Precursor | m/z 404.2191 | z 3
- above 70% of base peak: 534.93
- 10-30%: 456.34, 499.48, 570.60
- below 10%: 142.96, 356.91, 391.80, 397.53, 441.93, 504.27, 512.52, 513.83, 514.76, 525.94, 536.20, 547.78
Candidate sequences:
  AAADAETLHALK, highly likely
Monoisotopic mass: 1209.6354 Da
Precursor error: +0.1 ppm
Measured neutral mass: 1209.635 Da
Stretches of unproven order: A5-K12
Annotated peaks:
m/z 142.96: b2
m/z 441.93: y8^2
m/z 499.48: y9^2
m/z 525.94: y10-H2O^2
m/z 534.93: y10^2
m/z 570.60: y11^2

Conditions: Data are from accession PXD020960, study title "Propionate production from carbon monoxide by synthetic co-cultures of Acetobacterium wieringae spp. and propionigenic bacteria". The study's record names Acetobacterium wieringae and Anaerotignum neopropionicum DSM 3847. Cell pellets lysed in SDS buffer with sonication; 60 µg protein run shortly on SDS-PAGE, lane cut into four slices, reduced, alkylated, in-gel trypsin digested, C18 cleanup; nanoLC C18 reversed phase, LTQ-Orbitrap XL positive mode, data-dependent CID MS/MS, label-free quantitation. Sample details: strain: Acetobacterium wieringae strain JM + Anaerotignum neopropionicum DSM 3847; material: cell pellet; treatment: carbon monoxide with 20 mM acetate; medium: basal medium with 1 mM formate, 0.1 g/L yeast extract, 20 mM acetate, CO/N2/CO2 (50:30:20) headspace; time: day 15; extract: SDS lysate, in-gel trypsin digest; fraction: gel slice 1. Digestion was done with trypsin. Fragmentation: CID. Fragment m/z values are accurate only to about 0.5.